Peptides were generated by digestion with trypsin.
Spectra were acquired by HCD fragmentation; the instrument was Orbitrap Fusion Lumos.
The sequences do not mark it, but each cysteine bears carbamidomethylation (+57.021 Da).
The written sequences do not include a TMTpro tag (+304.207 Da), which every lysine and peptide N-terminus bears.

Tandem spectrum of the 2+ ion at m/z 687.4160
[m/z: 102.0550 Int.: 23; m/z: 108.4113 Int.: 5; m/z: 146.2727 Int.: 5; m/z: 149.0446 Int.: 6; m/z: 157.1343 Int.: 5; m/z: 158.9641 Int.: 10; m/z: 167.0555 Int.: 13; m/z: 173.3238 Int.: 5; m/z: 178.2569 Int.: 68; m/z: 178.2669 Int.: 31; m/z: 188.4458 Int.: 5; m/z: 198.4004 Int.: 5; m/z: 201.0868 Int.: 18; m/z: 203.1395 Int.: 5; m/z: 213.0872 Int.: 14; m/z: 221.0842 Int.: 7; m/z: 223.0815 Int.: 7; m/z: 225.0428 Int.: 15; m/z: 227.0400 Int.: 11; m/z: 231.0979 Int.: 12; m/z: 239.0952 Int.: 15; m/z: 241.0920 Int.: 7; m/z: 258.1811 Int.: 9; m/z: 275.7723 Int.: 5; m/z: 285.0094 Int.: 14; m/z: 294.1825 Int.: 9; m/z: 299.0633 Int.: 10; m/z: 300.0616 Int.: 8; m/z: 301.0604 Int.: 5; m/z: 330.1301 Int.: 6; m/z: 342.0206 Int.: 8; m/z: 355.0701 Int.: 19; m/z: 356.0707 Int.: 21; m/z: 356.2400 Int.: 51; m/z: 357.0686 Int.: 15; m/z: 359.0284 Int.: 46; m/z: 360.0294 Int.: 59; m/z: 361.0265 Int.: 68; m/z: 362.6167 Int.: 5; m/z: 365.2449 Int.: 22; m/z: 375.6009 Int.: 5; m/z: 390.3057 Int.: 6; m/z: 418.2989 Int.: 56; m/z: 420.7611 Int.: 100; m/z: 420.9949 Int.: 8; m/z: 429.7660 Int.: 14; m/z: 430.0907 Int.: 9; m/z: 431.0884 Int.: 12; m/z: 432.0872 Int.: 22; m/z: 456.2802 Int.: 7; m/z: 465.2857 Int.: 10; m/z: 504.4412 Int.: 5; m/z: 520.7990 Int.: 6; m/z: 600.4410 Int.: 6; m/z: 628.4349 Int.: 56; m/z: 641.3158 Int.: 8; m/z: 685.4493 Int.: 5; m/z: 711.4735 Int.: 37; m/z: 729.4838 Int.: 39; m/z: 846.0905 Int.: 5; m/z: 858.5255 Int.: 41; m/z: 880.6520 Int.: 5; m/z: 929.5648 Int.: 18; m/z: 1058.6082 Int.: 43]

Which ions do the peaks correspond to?
| m/z | ion |
|---|---|
| 102.0550 | imm(E) |
| 203.1395 | y2 |
| 330.1301 | EAE internal |
| 390.3057 | a1 |
| 418.2989 | b1 |
| 600.4410 | a3 |
| 628.4349 | b3 |
| 641.3158 | PLTEAE internal |
| 711.4735 | b4-H2O |
| 729.4838 | b4 |
| 858.5255 | b5 |
| 929.5648 | b6 |
| 1058.6082 | b7 |

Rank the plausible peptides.
#1 LPLTEAELAL | confident, 99%

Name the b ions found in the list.
b1, b3, b4, b5, b6 and b7.

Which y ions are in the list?
y2.